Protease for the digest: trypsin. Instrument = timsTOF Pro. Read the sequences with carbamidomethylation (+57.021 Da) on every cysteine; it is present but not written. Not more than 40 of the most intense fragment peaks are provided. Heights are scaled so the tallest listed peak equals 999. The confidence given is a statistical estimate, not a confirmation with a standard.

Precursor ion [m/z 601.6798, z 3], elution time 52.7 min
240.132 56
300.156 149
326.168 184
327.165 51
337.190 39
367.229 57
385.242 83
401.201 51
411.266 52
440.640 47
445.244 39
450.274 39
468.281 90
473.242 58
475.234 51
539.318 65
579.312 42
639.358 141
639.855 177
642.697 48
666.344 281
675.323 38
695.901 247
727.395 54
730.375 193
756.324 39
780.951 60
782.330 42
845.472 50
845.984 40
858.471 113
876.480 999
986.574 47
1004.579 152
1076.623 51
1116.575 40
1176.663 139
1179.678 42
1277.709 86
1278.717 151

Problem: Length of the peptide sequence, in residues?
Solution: Residue count: 16.

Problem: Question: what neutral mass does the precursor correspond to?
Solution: That works out to 1802.018 Da: (m/z − 1.00728) × 3.

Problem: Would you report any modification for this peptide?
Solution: No modification to report.

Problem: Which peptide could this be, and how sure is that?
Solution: {"LEGIITTAKPLDFEKK": "99%"}

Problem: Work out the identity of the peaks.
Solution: 300.156 is b(3) | 385.242 is int. GIIT | 473.242 is int. PLDF | 639.358 is y(11)++ | 639.855 is y(11)++ isotope | 666.344 is y(5) | 695.901 is y(12)++ | 730.375 is int. PLDFEK | 780.951 is y(14)++ | 845.472 is y(15)++ | 858.471 is y(7)-H2O | 876.480 is y(7) | 986.574 is y(8)-H2O | 1004.579 is y(8) | 1176.663 is y(10) | 1277.709 is y(11)

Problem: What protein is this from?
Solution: Cadherin-1 (A0A8C7QRC8, Oncorhynchus mykiss), residues 735 to 750 (shared; other genes: 5).